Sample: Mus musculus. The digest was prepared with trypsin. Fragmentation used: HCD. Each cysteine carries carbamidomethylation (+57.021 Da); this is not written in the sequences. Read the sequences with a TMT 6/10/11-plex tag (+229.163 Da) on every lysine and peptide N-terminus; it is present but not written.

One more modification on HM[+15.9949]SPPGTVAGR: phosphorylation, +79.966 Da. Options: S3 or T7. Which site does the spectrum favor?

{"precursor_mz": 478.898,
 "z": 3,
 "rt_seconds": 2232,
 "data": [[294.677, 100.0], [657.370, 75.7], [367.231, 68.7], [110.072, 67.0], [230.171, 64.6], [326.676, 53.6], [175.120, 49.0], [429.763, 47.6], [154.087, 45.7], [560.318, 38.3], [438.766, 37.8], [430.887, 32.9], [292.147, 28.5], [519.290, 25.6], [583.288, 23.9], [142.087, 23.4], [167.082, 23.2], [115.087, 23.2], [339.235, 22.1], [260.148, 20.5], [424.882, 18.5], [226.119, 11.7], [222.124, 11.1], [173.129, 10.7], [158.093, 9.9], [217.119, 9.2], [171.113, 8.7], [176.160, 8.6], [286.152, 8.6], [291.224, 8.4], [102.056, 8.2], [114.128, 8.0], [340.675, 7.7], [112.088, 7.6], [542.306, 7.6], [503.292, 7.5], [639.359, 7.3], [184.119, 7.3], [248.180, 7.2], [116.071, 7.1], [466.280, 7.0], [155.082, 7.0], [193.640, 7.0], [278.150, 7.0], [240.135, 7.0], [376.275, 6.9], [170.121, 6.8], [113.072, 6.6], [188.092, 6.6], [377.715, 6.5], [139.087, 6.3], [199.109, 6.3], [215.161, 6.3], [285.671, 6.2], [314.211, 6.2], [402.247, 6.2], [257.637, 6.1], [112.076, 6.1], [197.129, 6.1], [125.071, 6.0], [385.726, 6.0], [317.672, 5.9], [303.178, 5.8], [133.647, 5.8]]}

The position is S3, as in HM[+15.9949]S[+79.9663]PPGTVAGR. What is seen for y5 at 503.292, y6 at 560.318 and y7 at 657.370 fits S3 and does not fit T7.

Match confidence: almost certain, 99%
Marked peaks:
ion	m/z
y1	175.120
y3	303.178
y4	402.247
y5	503.292
y6	560.318
y7	657.370
y8^2	377.715
b1	367.231
b1^2	184.119
b2^2	257.637
y1-NH3	158.093
y3-NH3	286.152
y6-H2O	542.306
y7-H2O	639.359
b3-H3PO4	583.288
b3-H3PO4^2	292.147
b4-H3PO4^2	340.675
a1	339.235
imm(H)	110.072
imm(R-NH3)	112.088
tag ion	230.171